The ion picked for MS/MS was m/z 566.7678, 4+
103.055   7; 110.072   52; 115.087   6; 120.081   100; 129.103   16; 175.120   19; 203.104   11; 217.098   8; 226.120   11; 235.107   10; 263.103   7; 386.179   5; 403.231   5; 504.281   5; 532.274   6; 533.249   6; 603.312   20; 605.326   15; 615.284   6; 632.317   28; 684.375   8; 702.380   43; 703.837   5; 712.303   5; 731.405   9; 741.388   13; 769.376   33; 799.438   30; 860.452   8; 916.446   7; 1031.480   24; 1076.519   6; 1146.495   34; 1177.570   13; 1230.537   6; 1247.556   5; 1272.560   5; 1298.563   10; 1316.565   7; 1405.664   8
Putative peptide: FDFSHPQPMTSEEKAEVER
Probability correct: 90%
Modifications: none
Elemental formula: C98H146N26O34S
Precursor error: +9.1 ppm
Source protein: Alanine--tRNA ligase (alaS, A0AA87NP49)
Residues whose order the peaks leave open: F1-D2, F3-Q7, P8-M9, S11-E12, V17-E18
Fragment ions: {"175.120": "y1", "403.231": "y3", "532.274": "y4", "603.312": "y5", "731.405": "y6", "860.452": "y7", "1076.519": "y9", "1177.570": "y10", "1405.664": "y12", "263.103": "b2", "235.107": "a2", "226.120": "int. PQ", "110.072": "imm H", "120.081": "imm F"}
Likely co-fragmented peptide: NRDFVHFDDTSEPPTETVR (4+, m/z 566.27): b3 386.179, y4 504.281, b4 533.249, y5 605.326, b5 632.317, y6 702.380, b6 769.376, y7 799.438, b7 916.446, b9 1146.495

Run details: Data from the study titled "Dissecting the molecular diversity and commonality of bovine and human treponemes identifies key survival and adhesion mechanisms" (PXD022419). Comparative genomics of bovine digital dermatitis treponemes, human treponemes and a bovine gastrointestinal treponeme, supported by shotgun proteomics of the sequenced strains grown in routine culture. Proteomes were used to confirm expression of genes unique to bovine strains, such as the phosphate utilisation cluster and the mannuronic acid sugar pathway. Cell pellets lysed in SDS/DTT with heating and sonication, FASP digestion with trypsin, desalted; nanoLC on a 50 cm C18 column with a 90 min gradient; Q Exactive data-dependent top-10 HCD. Digested with trypsin. The data come from Q Exactive.